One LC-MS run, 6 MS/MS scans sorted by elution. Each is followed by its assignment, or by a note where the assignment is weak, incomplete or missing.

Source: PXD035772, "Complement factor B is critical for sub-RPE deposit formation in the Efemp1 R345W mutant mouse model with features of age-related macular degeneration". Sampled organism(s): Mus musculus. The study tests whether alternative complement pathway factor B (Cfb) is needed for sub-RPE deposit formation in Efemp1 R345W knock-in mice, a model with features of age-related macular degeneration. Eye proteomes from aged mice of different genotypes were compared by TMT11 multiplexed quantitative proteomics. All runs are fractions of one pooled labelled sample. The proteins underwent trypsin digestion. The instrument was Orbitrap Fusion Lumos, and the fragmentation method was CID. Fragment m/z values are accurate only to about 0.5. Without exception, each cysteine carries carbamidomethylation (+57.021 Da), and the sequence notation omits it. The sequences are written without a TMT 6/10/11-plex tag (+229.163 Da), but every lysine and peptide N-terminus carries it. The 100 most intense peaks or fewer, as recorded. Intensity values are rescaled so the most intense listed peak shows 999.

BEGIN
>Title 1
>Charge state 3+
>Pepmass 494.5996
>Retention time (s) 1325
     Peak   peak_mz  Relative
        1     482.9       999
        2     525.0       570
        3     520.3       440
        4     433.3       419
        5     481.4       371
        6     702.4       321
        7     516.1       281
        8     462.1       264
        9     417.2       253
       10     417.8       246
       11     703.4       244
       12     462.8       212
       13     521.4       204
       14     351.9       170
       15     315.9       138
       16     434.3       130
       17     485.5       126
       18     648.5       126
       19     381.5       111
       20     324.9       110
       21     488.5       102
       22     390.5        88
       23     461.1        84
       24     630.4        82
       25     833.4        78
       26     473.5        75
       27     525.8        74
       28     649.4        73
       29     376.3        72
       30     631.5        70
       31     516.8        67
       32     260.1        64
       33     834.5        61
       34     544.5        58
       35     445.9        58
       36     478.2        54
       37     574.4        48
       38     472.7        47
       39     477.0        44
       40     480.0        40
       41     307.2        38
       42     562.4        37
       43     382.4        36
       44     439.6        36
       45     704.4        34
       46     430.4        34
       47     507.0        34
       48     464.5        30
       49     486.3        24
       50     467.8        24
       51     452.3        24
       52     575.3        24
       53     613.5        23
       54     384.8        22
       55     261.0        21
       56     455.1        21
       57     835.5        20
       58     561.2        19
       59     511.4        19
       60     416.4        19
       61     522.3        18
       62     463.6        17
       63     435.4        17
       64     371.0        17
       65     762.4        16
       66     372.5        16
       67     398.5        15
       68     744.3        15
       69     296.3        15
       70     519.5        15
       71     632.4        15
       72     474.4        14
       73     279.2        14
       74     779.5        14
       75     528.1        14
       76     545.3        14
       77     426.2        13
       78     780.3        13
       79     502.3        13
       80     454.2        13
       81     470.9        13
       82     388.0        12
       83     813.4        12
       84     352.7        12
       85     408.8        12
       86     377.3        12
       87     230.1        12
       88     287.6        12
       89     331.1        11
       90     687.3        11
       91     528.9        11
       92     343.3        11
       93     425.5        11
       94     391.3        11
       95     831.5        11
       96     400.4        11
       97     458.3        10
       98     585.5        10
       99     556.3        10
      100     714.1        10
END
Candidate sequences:
- ESQQMQSGK as its M+1 isotope (confidence 99%)
Peak assignments:
* 376.3 = y(1)
* 433.3 = y(2)
* 520.3 = y(3)
* 648.5 = y(4)
* 324.9 = y(4) 2+
* 390.5 = y(5) 2+
* 574.4 = b(3)
* 702.4 = b(4)
* 351.9 = b(4) 2+
* 833.4 = b(5)
* 417.2 = b(5) 2+
* 481.4 = b(6) 2+
* 525.0 = b(7) 2+
* 315.9 = y(4)-H2O 2+
* 381.5 = y(5)-H2O 2+
* 488.5 = parent-H2O 3+
* 377.3 = y(1) 13C
* 434.3 = y(2) 13C
* 521.4 = y(3) 13C
* 575.3 = b(3) 13C

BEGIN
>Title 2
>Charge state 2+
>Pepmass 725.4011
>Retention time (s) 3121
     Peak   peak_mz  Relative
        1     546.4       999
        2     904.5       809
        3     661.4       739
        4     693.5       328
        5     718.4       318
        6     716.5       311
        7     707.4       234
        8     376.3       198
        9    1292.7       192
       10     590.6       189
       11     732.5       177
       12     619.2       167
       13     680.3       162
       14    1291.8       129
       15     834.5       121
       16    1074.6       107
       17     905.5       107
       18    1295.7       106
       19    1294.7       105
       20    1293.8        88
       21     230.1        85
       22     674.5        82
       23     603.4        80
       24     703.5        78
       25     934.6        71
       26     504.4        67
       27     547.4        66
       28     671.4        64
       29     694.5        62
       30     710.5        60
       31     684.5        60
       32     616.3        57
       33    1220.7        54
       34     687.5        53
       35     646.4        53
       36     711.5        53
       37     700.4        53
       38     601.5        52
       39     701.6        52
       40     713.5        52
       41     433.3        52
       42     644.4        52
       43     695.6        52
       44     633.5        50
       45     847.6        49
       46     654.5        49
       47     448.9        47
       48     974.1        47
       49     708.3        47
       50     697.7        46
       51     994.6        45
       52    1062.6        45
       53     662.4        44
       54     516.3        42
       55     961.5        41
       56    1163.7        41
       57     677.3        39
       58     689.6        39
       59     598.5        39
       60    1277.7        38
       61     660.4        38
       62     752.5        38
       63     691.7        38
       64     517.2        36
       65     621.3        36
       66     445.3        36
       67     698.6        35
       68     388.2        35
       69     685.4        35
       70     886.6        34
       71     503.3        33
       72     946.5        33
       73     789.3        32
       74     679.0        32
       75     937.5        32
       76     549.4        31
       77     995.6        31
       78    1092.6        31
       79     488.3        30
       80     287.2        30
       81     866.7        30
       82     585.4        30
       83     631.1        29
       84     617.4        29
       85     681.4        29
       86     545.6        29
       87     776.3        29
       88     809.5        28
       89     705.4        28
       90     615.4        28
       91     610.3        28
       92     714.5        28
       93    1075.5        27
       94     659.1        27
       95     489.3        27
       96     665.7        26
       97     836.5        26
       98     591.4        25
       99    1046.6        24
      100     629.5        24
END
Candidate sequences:
- GTGASDADGLK (confidence 99%)
From protein: Crystallin beta-gamma domain containing 1 (Crybg1, A0A0G2JG52)
Peak assignments:
* 376.3 = y(1)
* 546.4 = y(3)
* 661.4 = y(4)
* 732.5 = y(5)
* 847.6 = y(6)
* 934.6 = y(7)
* 1062.6 = y(9)
* 1163.7 = y(10)
* 287.2 = b(1)
* 388.2 = b(2)
* 445.3 = b(3)
* 516.3 = b(4)
* 603.4 = b(5)
* 718.4 = b(6)
* 904.5 = b(8)
* 961.5 = b(9)
* 1074.6 = b(10)
* 644.4 = y(4)-NH3
* 585.4 = b(5)-H2O
* 700.4 = b(6)-H2O
* 488.3 = a(4)
* 1046.6 = a(10)
* 716.5 = parent-H2O 2+
* 547.4 = y(3) 13C
* 662.4 = y(4) 13C
* 905.5 = b(8) 13C
* 1075.5 = b(10) 13C

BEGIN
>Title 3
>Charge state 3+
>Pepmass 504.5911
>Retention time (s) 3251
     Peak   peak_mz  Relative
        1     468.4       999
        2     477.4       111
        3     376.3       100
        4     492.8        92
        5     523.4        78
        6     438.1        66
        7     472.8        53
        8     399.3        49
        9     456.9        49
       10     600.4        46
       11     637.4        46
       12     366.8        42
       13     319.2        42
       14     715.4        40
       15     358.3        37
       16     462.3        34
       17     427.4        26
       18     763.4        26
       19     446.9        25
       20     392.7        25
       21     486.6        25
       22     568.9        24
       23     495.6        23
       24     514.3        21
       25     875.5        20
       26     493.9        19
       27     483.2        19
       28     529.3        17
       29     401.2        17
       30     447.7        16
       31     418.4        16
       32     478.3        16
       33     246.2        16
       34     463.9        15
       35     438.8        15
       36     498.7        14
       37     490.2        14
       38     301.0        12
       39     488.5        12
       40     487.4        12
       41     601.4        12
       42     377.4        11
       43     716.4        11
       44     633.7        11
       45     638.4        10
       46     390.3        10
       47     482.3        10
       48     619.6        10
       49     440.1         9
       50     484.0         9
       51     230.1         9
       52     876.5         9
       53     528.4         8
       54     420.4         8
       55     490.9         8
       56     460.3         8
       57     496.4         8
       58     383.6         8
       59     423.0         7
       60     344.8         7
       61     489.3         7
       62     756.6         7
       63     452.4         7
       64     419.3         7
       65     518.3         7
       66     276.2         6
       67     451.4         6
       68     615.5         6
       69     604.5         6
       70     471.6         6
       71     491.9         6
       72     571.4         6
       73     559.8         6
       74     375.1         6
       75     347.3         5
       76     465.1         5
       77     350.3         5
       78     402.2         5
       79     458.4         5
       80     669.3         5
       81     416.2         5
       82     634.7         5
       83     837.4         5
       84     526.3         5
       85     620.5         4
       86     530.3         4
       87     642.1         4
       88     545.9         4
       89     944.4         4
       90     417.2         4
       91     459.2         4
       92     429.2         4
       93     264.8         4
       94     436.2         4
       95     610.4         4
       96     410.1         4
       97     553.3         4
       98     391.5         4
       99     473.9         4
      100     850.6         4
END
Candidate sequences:
- GELADCCTK (confidence 99%)
From protein: Albumin (Alb, P07724)
Peak assignments:
* 376.3 = y(1)
* 477.4 = y(2)
* 637.4 = y(3)
* 319.2 = y(3) 2+
* 456.9 = y(5) 2+
* 600.4 = b(4)
* 715.4 = b(5)
* 568.9 = b(8) 2+
* 377.4 = y(1) 13C
* 478.3 = y(2) 13C
* 601.4 = b(4) 13C
* 638.4 = y(3) 13C
* 716.4 = b(5) 13C

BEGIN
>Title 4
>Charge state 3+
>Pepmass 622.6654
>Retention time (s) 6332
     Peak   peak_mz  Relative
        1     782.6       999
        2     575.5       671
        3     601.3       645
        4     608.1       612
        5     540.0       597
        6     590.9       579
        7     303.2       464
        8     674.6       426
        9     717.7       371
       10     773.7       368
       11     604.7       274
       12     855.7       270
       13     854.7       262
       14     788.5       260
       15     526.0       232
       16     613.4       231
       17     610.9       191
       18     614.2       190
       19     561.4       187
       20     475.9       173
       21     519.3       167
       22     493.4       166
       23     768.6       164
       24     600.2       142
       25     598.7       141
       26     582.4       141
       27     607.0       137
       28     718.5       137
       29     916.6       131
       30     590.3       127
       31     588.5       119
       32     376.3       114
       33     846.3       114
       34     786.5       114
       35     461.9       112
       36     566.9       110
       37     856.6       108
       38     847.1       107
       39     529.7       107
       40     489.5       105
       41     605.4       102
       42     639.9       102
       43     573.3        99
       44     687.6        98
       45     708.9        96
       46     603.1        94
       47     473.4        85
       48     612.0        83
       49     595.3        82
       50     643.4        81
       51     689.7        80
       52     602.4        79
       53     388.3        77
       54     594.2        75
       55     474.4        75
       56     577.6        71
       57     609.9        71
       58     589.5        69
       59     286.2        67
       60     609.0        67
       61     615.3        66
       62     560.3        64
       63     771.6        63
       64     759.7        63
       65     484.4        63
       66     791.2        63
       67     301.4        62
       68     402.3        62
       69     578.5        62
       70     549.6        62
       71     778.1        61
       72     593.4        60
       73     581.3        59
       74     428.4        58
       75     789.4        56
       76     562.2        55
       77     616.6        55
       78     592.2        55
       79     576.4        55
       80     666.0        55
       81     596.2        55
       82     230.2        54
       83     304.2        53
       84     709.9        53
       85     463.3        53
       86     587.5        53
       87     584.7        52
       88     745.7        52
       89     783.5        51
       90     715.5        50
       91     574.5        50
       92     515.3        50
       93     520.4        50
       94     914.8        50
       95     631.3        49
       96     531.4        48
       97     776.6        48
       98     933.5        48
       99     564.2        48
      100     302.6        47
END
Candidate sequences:
- RW[Dioxidation]QAFQAVVSEQR (confidence 85%)
- something else (confidence 15%)
From protein: Spectrin beta chain, erythrocytic (Sptb, P15508)
Peak assignments:
* 303.2 = y(2)
* 519.3 = y(4)
* 788.5 = y(7)
* 916.6 = y(8)
* 475.9 = b(5) 2+
* 540.0 = b(6) 2+
* 575.5 = b(7) 2+
* 674.6 = b(9) 2+
* 782.6 = b(11) 2+
* 286.2 = y(2)-NH3
* 601.3 = y(5)-NH3
* 786.5 = b(4)-NH3
* 933.5 = b(5)-NH3
* 717.7 = b(10) 2+ or y(6)
* 520.4 = y(4) 13C
* 602.4 = y(5)-NH3 13C
* 789.4 = y(7) 13C

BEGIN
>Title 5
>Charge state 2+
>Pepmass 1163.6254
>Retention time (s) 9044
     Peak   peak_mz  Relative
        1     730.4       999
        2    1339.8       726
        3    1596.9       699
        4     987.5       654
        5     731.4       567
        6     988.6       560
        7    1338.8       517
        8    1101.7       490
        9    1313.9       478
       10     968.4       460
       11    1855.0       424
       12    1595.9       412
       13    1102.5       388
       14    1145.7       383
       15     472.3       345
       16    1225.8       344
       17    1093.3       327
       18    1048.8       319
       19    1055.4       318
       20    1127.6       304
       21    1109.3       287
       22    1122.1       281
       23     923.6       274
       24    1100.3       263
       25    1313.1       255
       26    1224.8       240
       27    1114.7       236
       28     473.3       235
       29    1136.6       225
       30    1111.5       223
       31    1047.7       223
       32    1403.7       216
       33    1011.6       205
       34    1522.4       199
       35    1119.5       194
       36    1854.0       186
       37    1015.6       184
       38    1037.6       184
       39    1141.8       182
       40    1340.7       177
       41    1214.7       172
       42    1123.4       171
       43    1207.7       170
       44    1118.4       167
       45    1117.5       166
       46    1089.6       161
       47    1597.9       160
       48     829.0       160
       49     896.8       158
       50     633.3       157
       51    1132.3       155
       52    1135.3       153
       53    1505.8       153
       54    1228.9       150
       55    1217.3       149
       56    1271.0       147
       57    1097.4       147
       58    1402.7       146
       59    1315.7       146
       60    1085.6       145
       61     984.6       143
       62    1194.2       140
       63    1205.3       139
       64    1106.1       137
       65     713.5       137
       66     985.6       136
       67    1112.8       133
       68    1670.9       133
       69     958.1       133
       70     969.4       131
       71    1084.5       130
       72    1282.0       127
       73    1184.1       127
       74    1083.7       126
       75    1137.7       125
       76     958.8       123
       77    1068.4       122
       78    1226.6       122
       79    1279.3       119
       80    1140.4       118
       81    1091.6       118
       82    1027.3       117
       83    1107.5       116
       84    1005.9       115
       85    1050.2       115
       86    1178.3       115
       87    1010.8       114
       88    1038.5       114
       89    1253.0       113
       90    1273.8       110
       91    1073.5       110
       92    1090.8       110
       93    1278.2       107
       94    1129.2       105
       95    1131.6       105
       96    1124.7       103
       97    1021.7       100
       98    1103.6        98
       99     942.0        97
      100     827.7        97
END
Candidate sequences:
- LEPSGPISTINPCPPCK as its M+1 isotope (confidence 99%)
Peak assignments:
* 633.3 = y(3)
* 730.4 = y(4)
* 987.5 = y(6)
* 1101.7 = y(7)
* 1214.7 = y(8)
* 1315.7 = y(9)
* 1402.7 = y(10)
* 1854.0 = y(15)
* 472.3 = b(2)
* 713.5 = b(5)
* 923.6 = b(7)
* 1224.8 = b(10)
* 1338.8 = b(11)
* 1595.9 = b(13)
* 1083.7 = a(9) or y(7)-H2O
* 731.4 = y(4) 13C
* 1102.5 = y(7) 13C

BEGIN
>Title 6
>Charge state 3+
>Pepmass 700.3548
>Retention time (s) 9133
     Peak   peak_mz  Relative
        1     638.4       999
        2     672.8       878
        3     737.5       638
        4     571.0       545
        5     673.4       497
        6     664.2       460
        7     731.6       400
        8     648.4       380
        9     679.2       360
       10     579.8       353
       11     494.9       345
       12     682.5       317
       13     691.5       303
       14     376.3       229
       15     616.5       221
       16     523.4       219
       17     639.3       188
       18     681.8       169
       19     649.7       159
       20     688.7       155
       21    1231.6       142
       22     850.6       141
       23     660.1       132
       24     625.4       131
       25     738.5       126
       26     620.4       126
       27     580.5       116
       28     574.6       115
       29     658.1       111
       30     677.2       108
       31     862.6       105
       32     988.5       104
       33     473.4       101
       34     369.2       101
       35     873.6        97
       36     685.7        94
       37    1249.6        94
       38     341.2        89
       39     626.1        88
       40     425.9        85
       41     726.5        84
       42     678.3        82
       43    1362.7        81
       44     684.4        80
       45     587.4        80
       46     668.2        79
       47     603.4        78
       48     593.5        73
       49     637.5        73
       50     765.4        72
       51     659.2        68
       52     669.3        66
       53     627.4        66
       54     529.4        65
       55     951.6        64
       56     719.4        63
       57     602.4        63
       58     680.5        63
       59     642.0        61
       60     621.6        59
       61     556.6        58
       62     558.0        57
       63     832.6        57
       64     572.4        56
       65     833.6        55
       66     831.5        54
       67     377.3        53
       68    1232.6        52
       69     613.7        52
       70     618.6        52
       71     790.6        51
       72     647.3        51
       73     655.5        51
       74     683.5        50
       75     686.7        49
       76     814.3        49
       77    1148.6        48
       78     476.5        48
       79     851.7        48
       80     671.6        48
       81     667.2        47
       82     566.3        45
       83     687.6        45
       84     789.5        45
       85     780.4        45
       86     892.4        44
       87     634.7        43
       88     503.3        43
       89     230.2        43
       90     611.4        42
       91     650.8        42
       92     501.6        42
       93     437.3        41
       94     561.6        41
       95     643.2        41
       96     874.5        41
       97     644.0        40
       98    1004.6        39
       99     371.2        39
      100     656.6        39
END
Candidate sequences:
- SW[Dioxidation]LPQDCTLVDM[Oxidation]K (confidence 80%)
- something else (confidence 20%)
Peak assignments:
* 376.3 = y(1)
* 523.4 = y(2)
* 638.4 = y(3)
* 737.5 = y(4)
* 369.2 = y(4) 2+
* 850.6 = y(5)
* 425.9 = y(5) 2+
* 951.6 = y(6)
* 476.5 = y(6) 2+
* 726.5 = y(10) 2+
* 648.4 = b(3)
* 873.6 = b(5)
* 988.5 = b(6)
* 494.9 = b(6) 2+
* 1148.6 = b(7)
* 1249.6 = b(8)
* 625.4 = b(8) 2+
* 1362.7 = b(9)
* 681.8 = b(9) 2+
* 731.6 = b(10) 2+
* 862.6 = b(12) 2+
* 719.4 = y(4)-H2O
* 832.6 = y(5)-H2O
* 1231.6 = b(8)-H2O
* 616.5 = b(8)-H2O 2+
* 672.8 = b(9)-H2O 2+
* 620.4 = a(3)
* 377.3 = y(1) 13C
* 639.3 = y(3) 13C
* 738.5 = y(4) 13C
* 851.7 = y(5) 13C
* 874.5 = b(5) 13C